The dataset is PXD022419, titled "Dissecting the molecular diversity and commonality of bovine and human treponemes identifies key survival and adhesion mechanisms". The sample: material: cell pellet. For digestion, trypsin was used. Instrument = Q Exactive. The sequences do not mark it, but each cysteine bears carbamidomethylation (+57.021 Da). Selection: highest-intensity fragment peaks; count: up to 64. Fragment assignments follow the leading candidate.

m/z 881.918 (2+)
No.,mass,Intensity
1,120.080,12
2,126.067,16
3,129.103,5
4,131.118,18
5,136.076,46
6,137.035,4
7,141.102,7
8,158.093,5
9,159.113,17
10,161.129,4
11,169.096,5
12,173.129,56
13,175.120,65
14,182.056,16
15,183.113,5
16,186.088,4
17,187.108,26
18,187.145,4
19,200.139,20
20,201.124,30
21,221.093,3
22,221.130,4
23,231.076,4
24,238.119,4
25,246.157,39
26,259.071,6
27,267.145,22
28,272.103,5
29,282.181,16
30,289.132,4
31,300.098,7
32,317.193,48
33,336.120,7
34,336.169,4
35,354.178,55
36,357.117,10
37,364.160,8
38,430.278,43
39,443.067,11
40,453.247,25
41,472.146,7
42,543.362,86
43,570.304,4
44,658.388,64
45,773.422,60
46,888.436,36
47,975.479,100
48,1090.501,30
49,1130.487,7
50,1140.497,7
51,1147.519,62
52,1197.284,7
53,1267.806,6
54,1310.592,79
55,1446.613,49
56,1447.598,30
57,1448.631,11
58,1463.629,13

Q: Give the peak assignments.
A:
- y1 +R, 175.120
- y2 +A, 246.157
- y3 +A, 317.193
- y4 +L, 430.278
- y5 +I, 543.362
- y6 +D, 658.388
- y7 +D, 773.422
- y8 +D, 888.436
- y9 +S, 975.479
- y10 +D, 1090.501
- y11 +G, 1147.519
- y12 +Y, 1310.592
- y13 +H[+15.9949], 1463.629
- b2 +VS, 187.108
- b4 +IH[+15.9949], 453.247
- y1-NH3, 158.093
- y11-NH3, 1130.487
- b2-H2O, 169.096
- b3-H2O, 282.181
- a2, 159.113
- int(SI-CO), 173.129
- int(SI-H2O), 183.113
- int(SI), 201.124
- int(YG), 221.093
- int(IH[+15.9949]), 267.145
- int(YGD), 336.120
- int(SIH[+15.9949]-H2O), 336.169
- int(SIH[+15.9949]), 354.178
- immonium Y, 136.076

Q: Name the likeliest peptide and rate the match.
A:
1. VSIH[+15.9949]YGDSDDDILAAR (strong)

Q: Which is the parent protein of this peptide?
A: Class B acid phosphatase (aphA, A0A0B7GUH3, Treponema phagedenis), residues 202 to 217.